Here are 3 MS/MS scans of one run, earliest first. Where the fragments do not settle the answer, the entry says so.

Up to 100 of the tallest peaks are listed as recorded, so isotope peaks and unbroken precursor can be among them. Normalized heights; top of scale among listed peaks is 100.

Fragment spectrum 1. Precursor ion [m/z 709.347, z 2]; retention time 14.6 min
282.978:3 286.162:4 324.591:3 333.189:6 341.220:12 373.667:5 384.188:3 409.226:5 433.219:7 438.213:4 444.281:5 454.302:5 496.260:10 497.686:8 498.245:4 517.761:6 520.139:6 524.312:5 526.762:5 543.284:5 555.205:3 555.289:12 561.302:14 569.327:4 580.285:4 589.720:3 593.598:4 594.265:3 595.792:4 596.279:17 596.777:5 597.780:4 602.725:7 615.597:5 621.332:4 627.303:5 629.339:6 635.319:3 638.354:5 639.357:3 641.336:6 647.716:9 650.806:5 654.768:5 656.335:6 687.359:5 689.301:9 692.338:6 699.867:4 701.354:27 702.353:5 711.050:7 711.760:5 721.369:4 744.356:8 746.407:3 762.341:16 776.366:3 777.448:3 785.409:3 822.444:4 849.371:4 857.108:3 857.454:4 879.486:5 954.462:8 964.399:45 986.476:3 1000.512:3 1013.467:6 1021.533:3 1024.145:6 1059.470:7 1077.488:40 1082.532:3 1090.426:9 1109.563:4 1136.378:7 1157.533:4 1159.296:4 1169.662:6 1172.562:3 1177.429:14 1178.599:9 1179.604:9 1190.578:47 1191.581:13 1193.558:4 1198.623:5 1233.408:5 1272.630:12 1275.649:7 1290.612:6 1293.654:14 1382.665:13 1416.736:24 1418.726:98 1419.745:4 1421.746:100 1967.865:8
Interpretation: VQLLDSSNQEER (confidence 0.75)
Marked peaks: 341.220 -> b3, 454.302 -> b4, 569.327 -> b5, 595.792 -> y10++, 638.354 -> b6-H2O, 639.357 -> b6-H2O isotope, 650.806 -> y11-H2O++, 762.341 -> y6, 849.371 -> y7, 857.454 -> b8, 964.399 -> y8, 1059.470 -> y9-H2O, 1077.488 -> y9, 1172.562 -> y10-H2O, 1190.578 -> y10, 1191.581 -> y10 isotope

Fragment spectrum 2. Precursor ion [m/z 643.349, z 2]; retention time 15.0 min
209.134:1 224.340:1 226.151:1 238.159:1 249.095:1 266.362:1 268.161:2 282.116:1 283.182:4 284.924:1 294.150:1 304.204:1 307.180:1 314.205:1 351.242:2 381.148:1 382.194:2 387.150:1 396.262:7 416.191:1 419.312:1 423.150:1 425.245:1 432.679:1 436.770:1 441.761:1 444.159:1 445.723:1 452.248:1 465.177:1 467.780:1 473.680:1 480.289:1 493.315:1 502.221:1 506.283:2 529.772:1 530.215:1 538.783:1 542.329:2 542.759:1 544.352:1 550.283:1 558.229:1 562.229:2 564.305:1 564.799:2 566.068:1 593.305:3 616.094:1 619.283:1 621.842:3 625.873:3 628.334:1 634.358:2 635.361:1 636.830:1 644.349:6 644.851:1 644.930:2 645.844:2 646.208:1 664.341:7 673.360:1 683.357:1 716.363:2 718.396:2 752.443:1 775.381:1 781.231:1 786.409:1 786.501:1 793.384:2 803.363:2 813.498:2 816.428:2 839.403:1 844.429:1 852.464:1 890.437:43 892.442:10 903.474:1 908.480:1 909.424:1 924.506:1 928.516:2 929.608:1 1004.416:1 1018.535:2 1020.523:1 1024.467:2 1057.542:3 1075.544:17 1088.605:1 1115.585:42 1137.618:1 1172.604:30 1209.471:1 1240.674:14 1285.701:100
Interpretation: IPK(cam)PEASFSPR (confidence 0.50); else (cam)-IPKPEASFSPR (confidence 0.20)
The fragments leave the site open.
Marked peaks, taking the likeliest candidate: 396.262 -> b3, 445.723 -> y8++, 493.315 -> b4, 529.772 -> y9-NH3++, 593.305 -> y5, 664.341 -> y6, 775.381 -> y7-H2O, 793.384 -> y7, 890.437 -> y8, 1057.542 -> y9-H2O, 1075.544 -> y9, 1172.604 -> y10

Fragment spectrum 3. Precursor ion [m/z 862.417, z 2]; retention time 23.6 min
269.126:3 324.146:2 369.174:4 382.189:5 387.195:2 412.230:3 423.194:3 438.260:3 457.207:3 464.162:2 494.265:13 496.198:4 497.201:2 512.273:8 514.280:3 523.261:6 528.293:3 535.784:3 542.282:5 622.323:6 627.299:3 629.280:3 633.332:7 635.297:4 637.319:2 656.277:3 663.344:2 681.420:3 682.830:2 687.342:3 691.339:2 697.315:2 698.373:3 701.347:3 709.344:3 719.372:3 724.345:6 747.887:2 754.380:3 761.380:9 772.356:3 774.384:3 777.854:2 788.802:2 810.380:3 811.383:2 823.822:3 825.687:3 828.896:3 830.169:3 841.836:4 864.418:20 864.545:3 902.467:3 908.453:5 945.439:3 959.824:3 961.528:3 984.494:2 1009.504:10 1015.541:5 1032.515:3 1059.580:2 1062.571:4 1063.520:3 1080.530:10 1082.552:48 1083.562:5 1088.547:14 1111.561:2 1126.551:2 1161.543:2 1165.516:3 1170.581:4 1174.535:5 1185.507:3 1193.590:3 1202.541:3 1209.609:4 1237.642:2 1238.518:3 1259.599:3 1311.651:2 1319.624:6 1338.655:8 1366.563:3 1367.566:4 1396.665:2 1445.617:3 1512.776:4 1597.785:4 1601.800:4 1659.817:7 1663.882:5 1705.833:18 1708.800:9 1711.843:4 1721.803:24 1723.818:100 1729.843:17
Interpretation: AN(deam)TVQEATFQM(ox)ELPK (confidence 0.75)
Marked peaks: 369.174 -> b4-H2O, 387.195 -> b4, 633.332 -> y5, 697.315 -> b7-H2O, 761.380 -> y6, 908.453 -> y7, 945.439 -> b9-H2O, 1009.504 -> y8, 1063.520 -> y9-NH3, 1080.530 -> y9, 1174.535 -> b11-CH4SO, 1238.518 -> b11, 1319.624 -> y11-H2O, 1367.566 -> b12, 1723.818 -> precursor

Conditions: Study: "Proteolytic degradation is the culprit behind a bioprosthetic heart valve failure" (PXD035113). Source species: Homo sapiens. The study asks which factors drive structural valve deterioration of bioprosthetic heart valves fixed with ethylene glycol diglycidyl ether (EGDE) instead of glutaraldehyde. Proteomes of EGDE-treated bioprosthetic valves explanted because of structural valve deterioration were compared with native aortic valves excised for calcific aortic valve disease. The peptides come from proteins digested with trypsin. MS/MS acquired on maXis.